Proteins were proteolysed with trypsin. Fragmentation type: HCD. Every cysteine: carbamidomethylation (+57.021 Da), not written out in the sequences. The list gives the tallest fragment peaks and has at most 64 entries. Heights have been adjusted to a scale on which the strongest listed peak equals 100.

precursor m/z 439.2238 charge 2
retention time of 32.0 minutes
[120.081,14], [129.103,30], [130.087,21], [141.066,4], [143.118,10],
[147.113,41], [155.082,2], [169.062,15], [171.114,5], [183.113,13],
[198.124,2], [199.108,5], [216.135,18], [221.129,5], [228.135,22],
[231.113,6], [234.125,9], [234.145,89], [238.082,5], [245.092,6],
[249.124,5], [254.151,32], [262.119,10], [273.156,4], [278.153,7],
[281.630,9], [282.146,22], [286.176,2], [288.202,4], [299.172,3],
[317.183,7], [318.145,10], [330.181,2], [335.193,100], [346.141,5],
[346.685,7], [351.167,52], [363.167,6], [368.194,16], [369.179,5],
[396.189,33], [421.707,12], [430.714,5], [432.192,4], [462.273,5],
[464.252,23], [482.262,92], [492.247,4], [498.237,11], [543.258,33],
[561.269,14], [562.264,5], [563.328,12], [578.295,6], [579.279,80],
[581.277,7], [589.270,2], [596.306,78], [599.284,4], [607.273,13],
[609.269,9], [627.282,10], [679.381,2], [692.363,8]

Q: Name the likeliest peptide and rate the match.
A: (pyro)-QGLNFTSK
Estimated probability: 99%

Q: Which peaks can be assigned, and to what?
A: {"335.193": "y(3)", "482.262": "y(4)", "234.145": "y(2)", "579.279": "y(5)-17", "596.306": "y(5)", "147.113": "y(1)", "543.258": "b(5)", "396.189": "b(4)", "254.151": "a(3)", "129.103": "y(1)-18", "464.252": "y(4)-18", "228.135": "int LN", "282.146": "b(3)", "130.087": "y(1)-17", "216.135": "y(2)-18", "368.194": "a(4)", "169.062": "b(2)", "120.081": "imm(F)", "262.119": "int NF", "627.282": "b(6)-17", "143.118": "int GL-28", "234.125": "int NF-28", "692.363": "y(6)-17", "317.183": "y(3)-18", "346.685": "y(6)-17(2+)", "578.295": "y(5)-18", "231.113": "int FT-18", "363.167": "int NFT", "249.124": "int FT", "221.129": "int FT-28", "430.714": "p-17(2+)", "171.114": "int GL", "141.066": "a(2)"}

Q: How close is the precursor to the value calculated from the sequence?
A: m/z (calc) = 439.2243; error = -1.2 ppm.

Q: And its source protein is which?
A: RNA-binding protein 34 (RBM34, P42696), residues 385 to 392.